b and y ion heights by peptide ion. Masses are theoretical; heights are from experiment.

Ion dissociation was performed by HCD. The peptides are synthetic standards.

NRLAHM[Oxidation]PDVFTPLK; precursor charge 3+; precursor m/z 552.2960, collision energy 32
147.113   27 "y1"
260.197   6 "y2"
271.151   3 "b2"
296.669   100 "b5^2+"
357.250   40 "y3"
370.187   52 "b6^2+"
384.235   3 "b3"
455.272   31 "b4"
458.297   10 "y4"
458.761   20 "y8^2+"
476.227   29 "b8^2+"
525.761   25 "b9^2+"
532.278   7 "y9^2+"
592.331   57 "b5"
599.295   18 "b10^2+"
600.808   1 "y10^2+"
605.366   11 "y5"
636.326   2 "y11^2+"
649.819   13 "b11^2+"
698.346   3 "b12^2+"
704.434   12 "y6"
739.367   14 "b6"
819.461   10 "y7"
916.514   46 "y8"
951.447   1 "b8"
1050.515   1 "b9"
1063.549   1 "y9"

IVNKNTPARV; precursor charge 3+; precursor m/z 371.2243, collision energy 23
213.160   18 "b2"
221.642   16 "y4^2+"
272.166   3 "y5^2+"
274.187   1 "y2"
335.698   4 "b6^2+"
345.224   8 "y3"
393.235   17 "y7^2+"
442.277   85 "y4"
450.257   100 "y8^2+"
455.298   2 "b4"
499.791   96 "y9^2+"
543.325   16 "y5"
569.341   6 "b5"
657.368   33 "y6"
670.388   3 "b6"
785.463   5 "y7"

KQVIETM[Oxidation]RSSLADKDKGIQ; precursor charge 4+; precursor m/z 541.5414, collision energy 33
147.076   100 "y1"
257.161   8 "b2"
260.160   5 "y2"
317.182   1 "y3"
344.703   16 "y6^2+"
356.229   9 "b3"
402.217   12 "y7^2+"
437.735   7 "y8^2+"
445.277   8 "y4"
469.313   4 "b4"
494.277   3 "y9^2+"
522.603   4 "y14^3+"
537.793   31 "y10^2+"
545.290   4 "b9^2+"
560.304   23 "y5"
565.617   3 "y15^3+"
573.630   3 "b15^3+"
581.309   3 "y11^2+"
588.806   16 "b10^2+"
598.356   4 "b5"
603.312   12 "y16^3+"
616.328   5 "b16^3+"
635.335   5 "b17^3+"
636.335   21 "y17^3+"
645.348   13 "b11^2+"
659.360   3 "y12^2+"
673.030   31 "b18^3+"
679.021   8 "y18^3+"
680.866   5 "b12^2+"
688.399   9 "y6"
732.877   1 "y13^2+"
738.380   9 "b13^2+"
783.401   7 "y14^2+"
803.426   8 "y7"
847.923   13 "y15^2+"
859.941   1 "b15^2+"
874.463   4 "y8"
904.465   11 "y16^2+"

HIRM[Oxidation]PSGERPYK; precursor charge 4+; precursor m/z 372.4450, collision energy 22
360.850   17 "b9^3+"
412.877   17 "y10^3+"
447.556   100 "b11^3+"
450.571   67 "y11^3+"
467.243   17 "y8^2+"

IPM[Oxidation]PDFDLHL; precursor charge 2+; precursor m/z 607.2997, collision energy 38
132.102   7 "y1"
211.144   10 "b2"
269.161   100 "y2"
358.180   5 "b3"
382.245   30 "y3"
428.714   16 "y7^2+"
497.272   8 "y4"
502.231   4 "y8^2+"
550.758   7 "y9^2+"
570.259   4 "b5"
644.340   17 "y5"
759.367   9 "y6"
832.355   13 "b7"
856.420   69 "y7"
945.439   2 "b8"
1003.455   4 "y8"

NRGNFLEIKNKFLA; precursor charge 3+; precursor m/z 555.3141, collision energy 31
203.139   24 "y2"
295.146   7 "b5^2+"
351.688   5 "b6^2+"
360.724   10 "y6^2+"
416.209   10 "b7^2+"
417.266   21 "y7^2+"
442.216   29 "b4"
478.302   7 "y4"
481.787   5 "y8^2+"
589.284   100 "b5"
592.345   17 "y5"
593.820   7 "b10^2+"
657.867   24 "b11^2+"
702.368   36 "b6"
720.440   24 "y6"
731.402   36 "b12^2+"
831.411   69 "b7"
833.524   10 "y7"
944.495   21 "b8"
962.567   14 "y8"

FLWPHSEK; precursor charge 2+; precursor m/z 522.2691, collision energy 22
147.113   2 "y1"
250.627   1 "y4^2+"
261.160   54 "b2"
363.187   5 "y3"
392.193   47 "y6^2+"
447.239   20 "b3"
448.735   9 "y7^2+"
500.246   10 "y4"
544.292   1 "b4"
597.299   100 "y5"
681.351   2 "b5"
783.378   100 "y6"
896.462   5 "y7"

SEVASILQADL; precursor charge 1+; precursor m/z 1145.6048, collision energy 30
217.082   40 "b2"
316.150   100 "b3"
387.187   71 "b4"
446.225   29 "y4"
474.219   63 "b5"
559.309   38 "y5"
587.304   32 "b6"

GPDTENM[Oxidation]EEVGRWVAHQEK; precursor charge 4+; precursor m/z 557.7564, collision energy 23
155.081   20 "b2"
270.108   27 "b3"
371.156   13 "b4"
500.199   7 "b5"
538.928   13 "y13^3+"
541.273   7 "y4"
555.794   33 "y9^2+"
576.942   27 "y14^3+"
605.328   73 "y10^2+"
612.310   13 "y5"
619.956   33 "y15^3+"
653.639   60 "y16^3+"
669.849   60 "y11^2+"
691.981   100 "y17^3+"
694.638   7 "b18^3+"
734.371   47 "y12^2+"
807.888   7 "y13^2+"
864.910   13 "y14^2+"
929.431   7 "y15^2+"

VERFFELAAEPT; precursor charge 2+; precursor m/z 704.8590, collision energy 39
120.066   6 "y1"
217.118   100 "y2"
229.118   2 "b2"
385.219   6 "b3"
404.703   1 "b6^2+"
532.288   1 "b4"
679.356   2 "b5"
808.399   15 "b6"
921.483   7 "b7"
992.520   8 "b8"
1063.557   7 "b9"
1192.600   9 "b10"

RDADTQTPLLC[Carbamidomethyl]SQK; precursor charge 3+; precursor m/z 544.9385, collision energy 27
147.113   4 "y1"
275.171   1 "y2"
280.127   5 "b5^2+"
318.163   1 "y5^2+"
343.172   2 "b3"
344.156   7 "b6^2+"
362.203   6 "y3"
394.680   16 "b7^2+"
423.231   80 "y7^2+"
458.199   22 "b4"
473.755   10 "y8^2+"
499.749   1 "b9^2+"
522.234   20 "y4"
559.247   21 "b5"
635.318   33 "y5"
687.306   61 "b6"
748.402   18 "y6"
788.353   37 "b7"
845.455   100 "y7"
946.503   12 "y8"
998.490   2 "b9"

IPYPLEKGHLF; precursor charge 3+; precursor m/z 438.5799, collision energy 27
166.086   28 "y1"
211.144   6 "b2"
279.170   8 "y2"
416.229   1 "y3"
422.240   1 "y7^2+"
470.766   91 "y8^2+"
471.260   48 "b4"
473.251   5 "y4"
518.285   14 "b9^2+"
552.298   36 "y9^2+"
574.827   2 "b10^2+"
584.344   2 "b5"
600.824   55 "y10^2+"
730.388   8 "y6"
843.472   7 "y7"
940.525   100 "y8"
1103.588   3 "y9"